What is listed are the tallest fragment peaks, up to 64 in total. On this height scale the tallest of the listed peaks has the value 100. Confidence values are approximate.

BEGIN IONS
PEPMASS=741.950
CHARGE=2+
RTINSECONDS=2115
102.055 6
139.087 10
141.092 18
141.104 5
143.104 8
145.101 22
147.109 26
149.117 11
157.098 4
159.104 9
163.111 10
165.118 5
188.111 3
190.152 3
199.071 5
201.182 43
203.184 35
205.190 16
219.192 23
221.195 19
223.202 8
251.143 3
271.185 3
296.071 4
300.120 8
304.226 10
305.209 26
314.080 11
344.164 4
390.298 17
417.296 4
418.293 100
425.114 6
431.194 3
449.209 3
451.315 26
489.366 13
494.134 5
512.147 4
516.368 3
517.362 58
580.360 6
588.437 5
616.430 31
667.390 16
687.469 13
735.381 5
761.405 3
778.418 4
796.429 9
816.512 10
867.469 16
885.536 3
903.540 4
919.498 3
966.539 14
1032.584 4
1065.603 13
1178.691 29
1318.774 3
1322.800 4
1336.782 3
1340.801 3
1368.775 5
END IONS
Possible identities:
1. [iTRAQ8plex]-LVVAESEK[iTRAQ8plex]: 99%
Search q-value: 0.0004
Measured neutral mass: 1481.885 Da
Marked peaks: 451.32 (y1 +K[iTRAQ8plex]); 580.36 (y2 +E); 667.39 (y3 +S); 796.43 (y4 +E); 867.47 (y5 +A); 966.54 (y6 +V); 1065.60 (y7 +V); 418.29 (b1 +[iTRAQ8plex]-L); 517.36 (b2 +V); 616.43 (b3 +V); 687.47 (b4 +A); 816.51 (b5 +E); 903.54 (b6 +S); 1032.58 (b7 +E); 778.42 (y4-H2O); 885.54 (b6-H2O); 390.30 (a1); 489.37 (a2); 588.44 (a3); 102.06 (imm E); 305.21 (whole tag)

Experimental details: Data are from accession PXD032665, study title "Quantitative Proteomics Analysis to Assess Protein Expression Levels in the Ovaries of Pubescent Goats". This sample is of Capra hircus origin. Recorded for this sample: strain: Anhui white goat; material: ovary; itraq mix: prepubertal and pubertal ovaries. Proteins were subjected to digestion with trypsin. MS/MS acquired on Q Exactive HF.